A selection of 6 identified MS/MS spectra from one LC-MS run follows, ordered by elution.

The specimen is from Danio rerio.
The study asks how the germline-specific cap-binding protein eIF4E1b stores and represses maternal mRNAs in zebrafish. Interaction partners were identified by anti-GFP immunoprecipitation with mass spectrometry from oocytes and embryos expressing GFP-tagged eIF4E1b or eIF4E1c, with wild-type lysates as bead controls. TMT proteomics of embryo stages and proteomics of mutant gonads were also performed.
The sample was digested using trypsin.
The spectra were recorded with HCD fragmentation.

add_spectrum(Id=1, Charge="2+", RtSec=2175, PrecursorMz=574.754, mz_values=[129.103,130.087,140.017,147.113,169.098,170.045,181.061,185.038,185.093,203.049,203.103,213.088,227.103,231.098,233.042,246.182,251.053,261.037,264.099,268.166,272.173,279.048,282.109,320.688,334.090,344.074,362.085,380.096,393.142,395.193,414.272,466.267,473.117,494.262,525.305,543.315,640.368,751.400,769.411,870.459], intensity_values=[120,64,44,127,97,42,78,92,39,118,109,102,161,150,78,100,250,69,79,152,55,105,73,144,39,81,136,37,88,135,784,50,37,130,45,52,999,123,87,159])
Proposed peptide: EC[+45.9877]TEPEPAVK, 0.90
Precursor neutral mass: 1147.493 Da
Labelled peaks:
* 640.368 = y6
* 414.272 = y4
* 251.053 = a2
* 227.103 = internal EP
* 870.459 = y8
* 268.166 = internal PAV
* 231.098 = internal TE
* 320.688 = y6(2+)
* 362.085 = b3-H2O
* 395.193 = internal PEPA
* 494.262 = internal PEPAV
* 147.113 = y1
* 751.400 = y7-H2O
* 129.103 = y1-H2O
* 203.103 = internal TE-CO
* 279.048 = b2
* 213.088 = internal TE-H2O
* 246.182 = y2
* 169.098 = internal PA
* 769.411 = y7
* 261.037 = b2-H2O
* 130.087 = y1-NH3
* 543.315 = y5
* 525.305 = y5-H2O
* 380.096 = b3

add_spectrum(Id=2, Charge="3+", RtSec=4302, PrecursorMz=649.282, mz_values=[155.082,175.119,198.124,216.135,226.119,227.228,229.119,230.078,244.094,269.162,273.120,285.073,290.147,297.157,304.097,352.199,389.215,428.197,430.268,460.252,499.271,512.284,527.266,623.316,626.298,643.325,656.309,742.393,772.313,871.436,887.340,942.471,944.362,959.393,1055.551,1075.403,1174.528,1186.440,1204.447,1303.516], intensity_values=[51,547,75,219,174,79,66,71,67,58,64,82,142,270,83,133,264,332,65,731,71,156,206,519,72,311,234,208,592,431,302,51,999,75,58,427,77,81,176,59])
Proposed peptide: SKPGAAMVEMGDC[+45.9877]YAVDR, 0.90
Precursor neutral mass: 1944.824 Da
Labelled peaks:
* 944.362 = y8
* 460.252 = y4
* 772.313 = y6
* 175.119 = y1
* 623.316 = y5
* 871.436 = b9
* 1075.403 = y9
* 428.197 = internal PGAAM
* 643.325 = b7
* 887.340 = y7
* 297.157 = internal PGAA
* 389.215 = y3
* 216.135 = b2
* 742.393 = b8
* 527.266 = internal PGAAMV
* 1204.447 = y10
* 226.119 = internal PGA
* 512.284 = b6
* 290.147 = y2
* 352.199 = b4-H2O
* 304.097 = internal MGD
* 1186.440 = y10-H2O
* 1174.528 = b12
* 198.124 = b2-H2O
* 626.298 = b7-NH3
* 229.119 = internal VE
* 273.120 = y2-NH3
* 1303.516 = y11
* 155.082 = internal PG

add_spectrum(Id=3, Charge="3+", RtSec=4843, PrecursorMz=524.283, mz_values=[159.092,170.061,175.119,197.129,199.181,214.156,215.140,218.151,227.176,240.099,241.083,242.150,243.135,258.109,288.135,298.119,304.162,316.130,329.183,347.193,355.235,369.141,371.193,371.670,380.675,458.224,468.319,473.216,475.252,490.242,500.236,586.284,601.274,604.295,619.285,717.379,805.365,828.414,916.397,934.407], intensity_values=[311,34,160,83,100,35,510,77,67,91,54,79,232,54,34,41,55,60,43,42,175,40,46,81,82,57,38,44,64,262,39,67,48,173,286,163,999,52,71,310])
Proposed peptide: ILQLEEQLEQEAK, 0.99
Monoisotopic mass: 1569.8250 Da; Precursor neutral mass: 1569.827 Da
Labelled peaks:
* 355.235 = b3
* 604.295 = y5
* 717.379 = y6
* 199.181 = a2
* 218.151 = y2
* 586.284 = y5-H2O
* 227.176 = b2
* 475.252 = y4
* 458.224 = y4-NH3
* 828.414 = y7-NH3
* 371.193 = internal QLE
* 329.183 = y3-H2O
* 347.193 = y3
* 500.236 = internal QLEE
* 468.319 = b4
Apparently also in the isolation window: LEWEWER (2+), giving y1 175.119, b2 243.135, y2 304.162, y3 490.242, y4 619.285, y5 805.365, y6 934.407

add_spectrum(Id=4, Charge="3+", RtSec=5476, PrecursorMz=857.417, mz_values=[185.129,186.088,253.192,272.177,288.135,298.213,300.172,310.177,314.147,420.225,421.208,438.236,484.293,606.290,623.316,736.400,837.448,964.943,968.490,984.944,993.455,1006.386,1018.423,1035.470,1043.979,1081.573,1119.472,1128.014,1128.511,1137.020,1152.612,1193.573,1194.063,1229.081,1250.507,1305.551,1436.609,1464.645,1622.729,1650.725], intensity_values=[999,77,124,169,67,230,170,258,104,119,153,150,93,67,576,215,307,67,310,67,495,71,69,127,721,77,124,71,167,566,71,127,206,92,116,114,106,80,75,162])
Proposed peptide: IAIWTGNC[+45.9877]QNRDAIMTIGQQYK, 0.90
Precursor neutral mass: 2569.229 Da
Labelled peaks:
* 185.129 = b2
* 1043.979 = y18(2+)
* 623.316 = y5
* 1137.020 = y19(2+)
* 993.455 = y17(2+)
* 968.490 = y8
* 837.448 = y7
* 310.177 = y2
* 298.213 = b3
* 736.400 = y6
* 300.172 = internal IW
* 272.177 = internal IW-CO
* 1128.511 = y19-NH3(2+)
* 421.208 = y3-NH3
* 438.236 = y3
* 1035.470 = y18-NH3(2+)
* 420.225 = y3-H2O
* 314.147 = internal GQQ
* 484.293 = b4
* 1229.081 = y21(2+)
* 186.088 = internal GQ
* 1081.573 = y9
* 1128.014 = y19-H2O(2+)
* 1152.612 = y10
* 964.943 = y16(2+)
* 606.290 = y5-NH3
* 984.944 = y17-NH3(2+)
* 288.135 = internal WT

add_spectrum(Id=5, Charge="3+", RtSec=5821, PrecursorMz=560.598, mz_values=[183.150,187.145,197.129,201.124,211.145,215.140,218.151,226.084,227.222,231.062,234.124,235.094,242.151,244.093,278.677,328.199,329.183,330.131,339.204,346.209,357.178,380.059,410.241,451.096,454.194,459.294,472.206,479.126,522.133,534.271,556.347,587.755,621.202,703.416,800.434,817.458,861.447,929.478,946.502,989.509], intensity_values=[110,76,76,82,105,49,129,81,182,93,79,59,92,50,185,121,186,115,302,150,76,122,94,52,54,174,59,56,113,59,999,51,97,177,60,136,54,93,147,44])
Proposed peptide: AAVDDC[+45.9877]IENFPLQAK, 0.90
Precursor neutral mass: 1678.772 Da
Labelled peaks:
* 556.347 = y5
* 339.204 = internal PLQ
* 329.183 = y3-NH3
* 278.677 = y5(2+)
* 703.416 = y6
* 459.294 = y4
* 346.209 = y3
* 946.502 = y8
* 817.458 = y7
* 218.151 = y2
* 380.059 = internal DDC[+45.9877]
* 328.199 = y3-H2O
* 330.131 = internal VDD
* 183.150 = internal PL-CO
* 211.145 = internal PL
* 621.202 = b6
* 410.241 = internal PLQA
* 929.478 = y8-NH3
* 231.062 = internal DD
* 242.151 = b3
* 201.124 = y2-NH3
* 226.084 = internal EN-H2O
* 357.178 = b4
* 800.434 = y7-NH3
* 472.206 = b5
* 479.126 = internal VDDC[+45.9877]
* 454.194 = b5-H2O
* 244.093 = internal EN

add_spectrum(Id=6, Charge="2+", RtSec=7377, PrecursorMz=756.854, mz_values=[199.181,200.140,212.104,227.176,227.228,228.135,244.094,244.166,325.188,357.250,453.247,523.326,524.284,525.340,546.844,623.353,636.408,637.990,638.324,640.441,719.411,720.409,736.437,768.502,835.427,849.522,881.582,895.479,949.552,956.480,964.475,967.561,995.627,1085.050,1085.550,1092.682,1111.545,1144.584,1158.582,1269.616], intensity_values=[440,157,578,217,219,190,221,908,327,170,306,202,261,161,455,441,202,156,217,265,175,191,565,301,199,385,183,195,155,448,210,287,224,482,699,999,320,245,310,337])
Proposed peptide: DQGTFEDFVEGLR, 0.90
Monoisotopic mass: 1511.6892 Da; Precursor neutral mass: 1511.693 Da
Labelled peaks:
* 1269.616 = y11
* 1111.545 = y9
* 244.094 = b2
* 964.475 = y8
* 835.427 = y7
* 720.409 = y6
Apparently also in the isolation window: LLGGVTIAQGGVLPNIQAVLLPK (3+), giving b2 227.176, y2 244.166, y3 357.250, y6 640.441, y7 768.502, y8 881.582, b11 967.561, y9 995.627, y10 1092.682